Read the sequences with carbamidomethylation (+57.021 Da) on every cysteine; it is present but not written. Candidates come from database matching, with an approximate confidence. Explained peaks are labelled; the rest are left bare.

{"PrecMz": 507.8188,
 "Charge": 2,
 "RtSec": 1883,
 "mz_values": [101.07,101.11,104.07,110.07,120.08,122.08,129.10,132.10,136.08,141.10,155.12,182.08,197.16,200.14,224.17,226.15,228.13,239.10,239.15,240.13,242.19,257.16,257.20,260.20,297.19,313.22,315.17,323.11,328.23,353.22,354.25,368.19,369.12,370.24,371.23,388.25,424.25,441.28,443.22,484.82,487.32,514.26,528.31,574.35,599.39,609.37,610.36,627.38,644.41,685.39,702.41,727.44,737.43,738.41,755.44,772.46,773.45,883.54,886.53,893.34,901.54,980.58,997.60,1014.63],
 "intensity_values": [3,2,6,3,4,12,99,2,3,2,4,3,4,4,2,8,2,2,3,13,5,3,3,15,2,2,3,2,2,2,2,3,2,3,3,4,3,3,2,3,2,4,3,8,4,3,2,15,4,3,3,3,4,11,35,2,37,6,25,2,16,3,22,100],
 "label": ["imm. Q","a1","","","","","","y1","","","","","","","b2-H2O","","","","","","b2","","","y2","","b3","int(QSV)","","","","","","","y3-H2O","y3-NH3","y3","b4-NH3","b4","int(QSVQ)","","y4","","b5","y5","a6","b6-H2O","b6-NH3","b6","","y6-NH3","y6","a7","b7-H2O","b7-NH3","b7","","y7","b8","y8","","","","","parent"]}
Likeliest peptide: KLAQSVQKL, probability 0.99
Mods: none | Theoretical neutral mass: 1013.6233 Da | Precursor mass error: -0.3 ppm | Explained intensity: 56% | From protein: Hypoxia up-regulated protein 1 (HYOU1, Q9Y4L1) | Neutral mass: 1013.623 Da | Residues whose order the peaks leave open: none

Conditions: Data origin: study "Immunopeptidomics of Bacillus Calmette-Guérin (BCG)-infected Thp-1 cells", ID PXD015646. These peptides were analyzed without prior protease digestion. Mass spectrometer: Orbitrap Fusion Lumos.